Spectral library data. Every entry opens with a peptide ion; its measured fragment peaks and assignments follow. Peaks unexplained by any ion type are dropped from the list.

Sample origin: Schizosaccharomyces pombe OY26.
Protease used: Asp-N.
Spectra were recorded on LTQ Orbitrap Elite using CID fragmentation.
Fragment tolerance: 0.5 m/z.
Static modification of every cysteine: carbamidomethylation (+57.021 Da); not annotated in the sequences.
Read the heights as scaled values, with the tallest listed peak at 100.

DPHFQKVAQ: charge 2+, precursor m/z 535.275
332.12 3 b3-H2O
429.37 55 y7(2+)
477.90 100 y8(2+)
720.36 9 y6
721.48 4 y6 13C
ID confidence: 95%

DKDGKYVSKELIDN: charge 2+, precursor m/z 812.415
359.10 7 b3
544.27 13 b5
575.83 6 b10(2+)
689.14 67 b12(2+)
707.32 8 b6
731.61 10 y6
732.46 5 y6 13C
746.56 100 b13(2+)
754.88 16 y13(2+)
788.45 5 b7-H2O
893.49 5 b8
917.58 8 y8
1021.57 9 b9
1063.58 5 y9-NH3
1080.57 19 y9
1081.70 8 y9 13C
1132.54 6 b10-H2O
1133.61 11 b10-NH3
1134.61 6 b10-NH3 13C
1248.71 8 y11-NH3
1263.79 12 b11
1265.68 12 y11
1266.66 5 y11 13C
ID confidence: 99%

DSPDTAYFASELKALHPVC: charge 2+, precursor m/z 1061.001
375.19 47 y3
494.28 23 y4-H2O
512.30 28 y4
696.49 30 y6
697.65 16 y6 13C
824.45 32 y7
874.24 29 b16(2+)
937.59 44 y8
938.68 20 y8 13C
960.31 73 y17(2+)
1003.60 38 y18(2+)
1153.62 77 y10
1154.60 33 y10 13C
1224.69 63 y11
1225.71 49 y11 13C
1371.82 66 y12
1372.85 55 y12 13C
1534.88 36 y13
1535.91 37 y13 13C
1609.82 33 b15
1610.80 30 b15 13C
1746.91 88 b16
1747.94 100 b16 13C
ID confidence: 99%